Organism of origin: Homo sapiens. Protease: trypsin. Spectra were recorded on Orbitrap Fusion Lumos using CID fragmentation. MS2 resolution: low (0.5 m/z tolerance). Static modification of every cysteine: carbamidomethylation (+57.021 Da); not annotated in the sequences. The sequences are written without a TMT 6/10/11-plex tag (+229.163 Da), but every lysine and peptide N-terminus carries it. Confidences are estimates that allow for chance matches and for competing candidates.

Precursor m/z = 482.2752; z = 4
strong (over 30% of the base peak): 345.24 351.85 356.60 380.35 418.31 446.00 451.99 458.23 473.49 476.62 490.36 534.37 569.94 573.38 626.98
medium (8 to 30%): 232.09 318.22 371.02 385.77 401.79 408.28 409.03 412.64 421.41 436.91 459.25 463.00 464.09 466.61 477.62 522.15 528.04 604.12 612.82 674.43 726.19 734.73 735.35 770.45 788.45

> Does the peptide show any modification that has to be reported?
No, none to report.

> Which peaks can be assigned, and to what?
232.09 y2 +GR
345.24 y3 +I
458.23 y4 +L
573.38 y5 +D
788.45 y7 +NT
612.82 y11++
351.85 b2++ +KD
408.28 b3++ +L
534.37 b5++ +HD
569.94 b6++ +A
380.35 b6+++
626.98 b7++ +N
418.31 b7+++
451.99 b8+++ +T
490.36 b9+++ +D
770.45 y7-H2O
385.77 y7-H2O++
421.41 y8-H2O++
674.43 y6 or a2
459.25 y4 13C

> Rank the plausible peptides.
#1 KDLHDANTDLIGR (almost certain, 99%)

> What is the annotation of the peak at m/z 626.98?
The signal at m/z 626.98 is annotated b7++: the first 7 residues (KDLHDAN), charge 2+.

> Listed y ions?
y2, y3, y4, y5, y7 and y11.

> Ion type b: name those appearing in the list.
b2, b3, b5, b6, b7, b8 and b9.

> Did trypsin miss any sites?
Count: 1. Location: after K1.